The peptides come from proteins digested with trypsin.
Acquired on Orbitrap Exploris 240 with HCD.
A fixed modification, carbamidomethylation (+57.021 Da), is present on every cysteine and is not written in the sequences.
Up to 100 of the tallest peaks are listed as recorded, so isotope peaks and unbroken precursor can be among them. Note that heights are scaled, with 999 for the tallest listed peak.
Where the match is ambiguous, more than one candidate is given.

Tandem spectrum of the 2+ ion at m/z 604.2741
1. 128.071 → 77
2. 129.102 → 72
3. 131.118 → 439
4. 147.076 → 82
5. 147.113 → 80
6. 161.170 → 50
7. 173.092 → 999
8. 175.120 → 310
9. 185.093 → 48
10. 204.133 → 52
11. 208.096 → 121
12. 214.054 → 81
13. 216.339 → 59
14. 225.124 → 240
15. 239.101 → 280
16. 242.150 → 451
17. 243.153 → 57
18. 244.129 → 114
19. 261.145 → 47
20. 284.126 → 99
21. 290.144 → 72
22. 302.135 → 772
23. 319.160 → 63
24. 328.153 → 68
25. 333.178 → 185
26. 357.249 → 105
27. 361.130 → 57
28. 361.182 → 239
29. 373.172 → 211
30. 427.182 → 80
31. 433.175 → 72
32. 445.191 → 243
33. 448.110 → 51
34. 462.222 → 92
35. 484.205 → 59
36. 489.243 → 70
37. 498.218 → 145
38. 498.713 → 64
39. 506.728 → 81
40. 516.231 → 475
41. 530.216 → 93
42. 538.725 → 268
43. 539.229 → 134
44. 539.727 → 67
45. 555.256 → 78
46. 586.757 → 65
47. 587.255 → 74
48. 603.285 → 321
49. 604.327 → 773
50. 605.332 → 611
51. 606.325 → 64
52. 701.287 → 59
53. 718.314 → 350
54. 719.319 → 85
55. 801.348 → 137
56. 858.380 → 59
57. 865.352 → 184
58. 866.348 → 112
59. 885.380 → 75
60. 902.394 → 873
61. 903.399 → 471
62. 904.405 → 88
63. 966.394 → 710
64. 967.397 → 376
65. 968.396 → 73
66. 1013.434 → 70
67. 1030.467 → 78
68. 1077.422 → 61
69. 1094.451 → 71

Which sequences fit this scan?
IQTM(+15.99)DNQADR
Confidence: secure

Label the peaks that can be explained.
175.120 [y1] | 290.144 [y2] | 361.182 [y3] | 489.243 [y4] | 718.314 [y6] | 865.352 [y7] | 433.175 [y7²⁺] | 966.394 [y8] | 1094.451 [y9] | 242.150 [b2] | 801.348 [y7-CH4SO] | 902.394 [y8-CH4SO] | 1077.422 [y9-NH3] | 538.725 [y9-H2O²⁺] | 225.124 [b2-NH3] | 587.255 [b5-H2O] | 701.287 [b6-H2O] | 243.153 [b2 iso1] | 539.229 [y9-H2O²⁺ iso1] | 539.727 [y9-H2O²⁺ iso2] | 719.319 [y6 iso1] | 866.348 [y7 iso1] | 903.399 [y8-CH4SO iso1] | 904.405 [y8-CH4SO iso2] | 967.397 [y8 iso1] | 968.396 [y8 iso2]